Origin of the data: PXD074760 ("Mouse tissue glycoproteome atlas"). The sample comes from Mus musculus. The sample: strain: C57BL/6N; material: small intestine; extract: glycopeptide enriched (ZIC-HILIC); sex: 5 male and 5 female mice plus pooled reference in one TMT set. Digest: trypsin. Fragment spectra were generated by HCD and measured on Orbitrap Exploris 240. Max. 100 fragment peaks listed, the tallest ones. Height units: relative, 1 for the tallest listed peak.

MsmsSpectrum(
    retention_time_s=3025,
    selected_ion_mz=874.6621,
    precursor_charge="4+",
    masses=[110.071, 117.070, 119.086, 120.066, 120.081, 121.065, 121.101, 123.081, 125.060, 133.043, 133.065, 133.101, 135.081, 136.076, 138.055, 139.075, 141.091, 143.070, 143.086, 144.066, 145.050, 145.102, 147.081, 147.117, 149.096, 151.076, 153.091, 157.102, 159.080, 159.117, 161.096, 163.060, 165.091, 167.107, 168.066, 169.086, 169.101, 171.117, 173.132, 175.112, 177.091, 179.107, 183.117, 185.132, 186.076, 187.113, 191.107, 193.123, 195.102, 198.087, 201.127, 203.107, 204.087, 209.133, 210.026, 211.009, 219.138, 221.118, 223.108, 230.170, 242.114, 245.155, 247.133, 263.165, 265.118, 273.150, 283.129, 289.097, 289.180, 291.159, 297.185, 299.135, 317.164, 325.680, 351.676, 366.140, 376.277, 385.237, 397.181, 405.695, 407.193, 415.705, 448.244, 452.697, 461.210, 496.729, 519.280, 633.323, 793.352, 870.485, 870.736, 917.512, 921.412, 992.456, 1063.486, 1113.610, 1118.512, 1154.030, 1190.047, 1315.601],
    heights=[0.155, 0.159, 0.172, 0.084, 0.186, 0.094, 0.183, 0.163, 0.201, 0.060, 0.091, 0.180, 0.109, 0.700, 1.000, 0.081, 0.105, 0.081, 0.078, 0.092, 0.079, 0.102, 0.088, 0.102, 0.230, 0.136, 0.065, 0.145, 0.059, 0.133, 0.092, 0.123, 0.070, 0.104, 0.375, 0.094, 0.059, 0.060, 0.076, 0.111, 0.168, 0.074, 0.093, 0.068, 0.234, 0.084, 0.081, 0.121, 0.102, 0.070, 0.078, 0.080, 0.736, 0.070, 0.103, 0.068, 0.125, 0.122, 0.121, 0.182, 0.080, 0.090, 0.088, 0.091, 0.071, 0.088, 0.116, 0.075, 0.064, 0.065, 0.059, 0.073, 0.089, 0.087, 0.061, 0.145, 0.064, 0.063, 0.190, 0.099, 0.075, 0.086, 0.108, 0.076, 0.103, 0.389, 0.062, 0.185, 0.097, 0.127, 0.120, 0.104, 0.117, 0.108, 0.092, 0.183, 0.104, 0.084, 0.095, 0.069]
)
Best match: (+229.16)-AM(+15.99)ANC(+57.02)QAAQGQYVHTGSSGAAATQSLFTASYT
Confidence: 0.90
Alternative assignments: none found
Mods: a TMT 6/10/11-plex tag on the N-terminus, oxidation on M2 and carbamidomethylation on C5
Theoretical neutral mass: 3494.6034 Da
Mass error: +4.6 ppm
Share of listed intensity explained: 19%
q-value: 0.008
Protein: Fructose-bisphosphate aldolase B (Aldob, Q91Y97)
Organism: Mus musculus
Precursor neutral mass: 3494.619 Da
Specificity: one end was not made by the enzyme
Marked peaks: 110.071 is imm(H), 120.066 is y1, 120.081 is imm(F), 133.043 is imm(C(cam)), 136.076 is imm(Y), 230.170 is intact tag, 265.118 is y2-18, 283.129 is y2, 448.244 is b2, 519.280 is b3, 633.323 is b4, 793.352 is b5, 921.412 is b6, 992.456 is b7, 1063.486 is b8, 1118.512 is b20^2+, 1154.030 is b21^2+